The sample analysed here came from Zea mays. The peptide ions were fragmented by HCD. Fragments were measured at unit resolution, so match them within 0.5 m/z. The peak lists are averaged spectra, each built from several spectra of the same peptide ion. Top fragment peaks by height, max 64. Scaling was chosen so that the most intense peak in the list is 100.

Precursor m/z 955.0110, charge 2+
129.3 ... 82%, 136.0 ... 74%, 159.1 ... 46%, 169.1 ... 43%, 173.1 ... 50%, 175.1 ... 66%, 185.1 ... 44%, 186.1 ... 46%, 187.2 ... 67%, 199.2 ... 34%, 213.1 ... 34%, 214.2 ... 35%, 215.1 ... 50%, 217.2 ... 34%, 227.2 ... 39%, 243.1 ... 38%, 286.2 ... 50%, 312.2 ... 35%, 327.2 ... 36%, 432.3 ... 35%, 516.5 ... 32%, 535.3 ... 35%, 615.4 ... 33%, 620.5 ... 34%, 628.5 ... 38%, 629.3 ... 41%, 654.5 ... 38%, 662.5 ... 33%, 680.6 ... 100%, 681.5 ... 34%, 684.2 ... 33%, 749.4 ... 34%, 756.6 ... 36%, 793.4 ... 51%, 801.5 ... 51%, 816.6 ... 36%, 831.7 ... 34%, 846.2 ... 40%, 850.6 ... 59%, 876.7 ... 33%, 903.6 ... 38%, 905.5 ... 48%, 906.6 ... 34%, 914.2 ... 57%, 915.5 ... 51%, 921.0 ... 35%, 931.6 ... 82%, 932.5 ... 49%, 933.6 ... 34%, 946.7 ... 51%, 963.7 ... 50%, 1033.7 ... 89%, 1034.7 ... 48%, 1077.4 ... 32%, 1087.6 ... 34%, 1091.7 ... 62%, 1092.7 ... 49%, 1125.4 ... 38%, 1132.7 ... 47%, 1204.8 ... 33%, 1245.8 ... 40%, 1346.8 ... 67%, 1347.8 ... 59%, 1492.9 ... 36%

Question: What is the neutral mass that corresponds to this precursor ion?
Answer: 1908.007 Da. Working: subtract the proton mass 1.00728 from the m/z, then multiply by 2.

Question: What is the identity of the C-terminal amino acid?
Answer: R = arginine.

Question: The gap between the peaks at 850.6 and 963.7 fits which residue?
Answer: Gap 113.1: leucine or isoleucine (L/I), residue mass 113.1.

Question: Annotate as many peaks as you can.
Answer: {"y1": 175.1, "y2": 312.2, "y6": 680.6, "y7": 793.4, "y8": 850.6, "y9": 963.7, "y10": 1091.7, "y11": 1204.8, "y14": 1492.9, "b2-18": 215.1, "b3-18": 286.2, "y6 isotope": 681.5, "y10 isotope": 1092.7}

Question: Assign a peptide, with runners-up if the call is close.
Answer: {"TMAIGC[Carbamidomethyl]AIQLGIPSAIHR": "98%"}

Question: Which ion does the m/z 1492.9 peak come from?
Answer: Assignment for m/z 1492.9: y14, i.e. the last 14 residues (GCAIQLGIPSAIHR), charge 1+.